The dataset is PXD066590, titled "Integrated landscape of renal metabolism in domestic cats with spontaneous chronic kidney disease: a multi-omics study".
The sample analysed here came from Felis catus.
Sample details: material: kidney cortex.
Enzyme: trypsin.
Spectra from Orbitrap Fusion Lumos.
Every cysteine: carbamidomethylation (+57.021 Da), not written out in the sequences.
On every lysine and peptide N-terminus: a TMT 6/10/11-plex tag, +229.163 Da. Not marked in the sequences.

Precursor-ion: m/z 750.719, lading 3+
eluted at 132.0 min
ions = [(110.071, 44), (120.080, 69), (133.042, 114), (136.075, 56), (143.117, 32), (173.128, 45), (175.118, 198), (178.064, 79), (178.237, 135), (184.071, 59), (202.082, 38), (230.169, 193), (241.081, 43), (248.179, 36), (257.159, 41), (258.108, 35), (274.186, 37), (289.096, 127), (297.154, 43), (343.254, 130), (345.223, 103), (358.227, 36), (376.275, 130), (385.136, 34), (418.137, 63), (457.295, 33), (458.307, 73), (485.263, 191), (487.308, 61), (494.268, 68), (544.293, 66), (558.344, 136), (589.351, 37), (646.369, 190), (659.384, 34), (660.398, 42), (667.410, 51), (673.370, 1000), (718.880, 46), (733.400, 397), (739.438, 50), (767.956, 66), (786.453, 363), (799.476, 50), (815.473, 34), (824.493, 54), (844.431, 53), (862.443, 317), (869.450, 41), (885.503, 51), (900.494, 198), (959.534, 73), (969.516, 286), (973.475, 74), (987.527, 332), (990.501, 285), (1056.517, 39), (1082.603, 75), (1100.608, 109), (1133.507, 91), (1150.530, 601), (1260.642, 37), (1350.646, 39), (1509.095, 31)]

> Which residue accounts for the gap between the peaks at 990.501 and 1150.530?
That is a gap of 160.029, so it matches cysteine (C) with carbamidomethylation (residue mass 160.031).

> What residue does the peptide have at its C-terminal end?
R, arginine.

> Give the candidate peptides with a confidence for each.
1) ISGADINSICQESGMLAVR: secure

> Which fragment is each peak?
b5+: 673.370
y10+: 1150.530
y7+: 733.400
b6+: 786.453
b8+: 987.527
y8+: 862.443
b8-H2O+: 969.516
y9+: 990.501
y1+: 175.118
b7+: 900.494
cleaved tag: 230.169
y6+: 646.369
b4+: 558.344
b1+: 343.254
int CQ: 289.096
imm(C(cam)): 133.042
b9+: 1100.608
y3+: 345.223
y10-NH3+: 1133.507
b9-H2O+: 1082.603
y9-NH3+: 973.475
y4+: 458.307
a8+: 959.534
int CQE: 418.137
b3+: 487.308
int NS-H2O: 184.071
y8-H2O+: 844.431
y2-NH3+: 257.159
y12+: 1350.646
int NS: 202.082
y2+: 274.186
b10+: 1260.642
y5+: 589.351
int QE: 258.108

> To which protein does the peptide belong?
AAA+ ATPase domain-containing protein (PSMC4, A0ABI8AID0), residues 402 to 420.

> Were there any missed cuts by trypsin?
No missed sites.